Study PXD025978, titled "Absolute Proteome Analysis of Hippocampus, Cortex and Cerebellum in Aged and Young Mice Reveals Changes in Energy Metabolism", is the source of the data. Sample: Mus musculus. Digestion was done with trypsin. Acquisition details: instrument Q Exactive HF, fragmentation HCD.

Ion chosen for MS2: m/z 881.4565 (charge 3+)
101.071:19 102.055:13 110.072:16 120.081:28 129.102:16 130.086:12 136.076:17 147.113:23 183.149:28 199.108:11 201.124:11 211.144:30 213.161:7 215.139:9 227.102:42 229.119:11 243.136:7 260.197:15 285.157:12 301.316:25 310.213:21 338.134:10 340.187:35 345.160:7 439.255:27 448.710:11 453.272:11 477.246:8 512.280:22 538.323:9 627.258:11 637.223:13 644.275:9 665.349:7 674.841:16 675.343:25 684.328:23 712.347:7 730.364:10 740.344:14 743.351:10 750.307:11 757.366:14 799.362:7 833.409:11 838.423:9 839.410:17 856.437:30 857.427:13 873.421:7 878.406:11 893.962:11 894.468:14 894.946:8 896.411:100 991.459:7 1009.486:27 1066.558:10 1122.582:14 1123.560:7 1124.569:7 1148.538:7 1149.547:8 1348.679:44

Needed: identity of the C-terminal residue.
Lysine, K.

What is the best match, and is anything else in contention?
ICQQNGIVPIVEPEILPDGDHDLK
Est. probability: 99%
Alternative assignments: none close

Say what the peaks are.
896.41 (y8) | 1348.68 (y12) | 227.10 (internal-EP) | 340.19 (internal-PEI) | 856.44 (b8) | 211.14 (internal-PI) | 183.15 (internal-PI-28) | 439.26 (internal-PIVE) | 1009.49 (y9) | 675.34 (y12^2+ isotope) | 684.33 (y6) | 147.11 (y1) | 512.28 (y4) | 310.21 (internal-IVP) | 101.07 (Imm-Q) | 839.41 (b8-17) | 674.84 (y12^2+) | 129.10 (y1-18) | 110.07 (Imm-H) | 260.20 (y2) | 757.37 (b7) | 740.34 (b7-17) | 1122.58 (y10) | 894.47 (y16^2+ isotope) | 637.22 (internal-PDGDHD) | 102.06 (Imm-E) | 130.09 (y1-17) | 285.16 (internal-NGI) | 448.71 (y8^2+) | 453.27 (internal-PEIL) | 199.11 (internal-EP-28) | 229.12 (internal-VE) | 878.41 (y8-18) | 627.26 (b6-17) | 201.12 (internal-VE-28) | 893.96 (y16^2+) | 1066.56 (b10) | 730.36 (y13-18^2+) | 644.28 (b6) | 838.42 (b8-18) | 215.14 (internal-EI-28) | 213.16 (internal-IV) | 243.14 (internal-EI) | 799.36 (y7) | 665.35 (internal-PIVEPE) | 345.16 (b3)

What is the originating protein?
Fructose-bisphosphate aldolase C (Aldoc, P05063), residues 177 to 200; it is shared, with other genes numbering 2.

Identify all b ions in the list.
b3, b6, b7, b8 and b10.

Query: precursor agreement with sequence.
The error is +2.1 ppm relative to the theoretical m/z of 881.4547.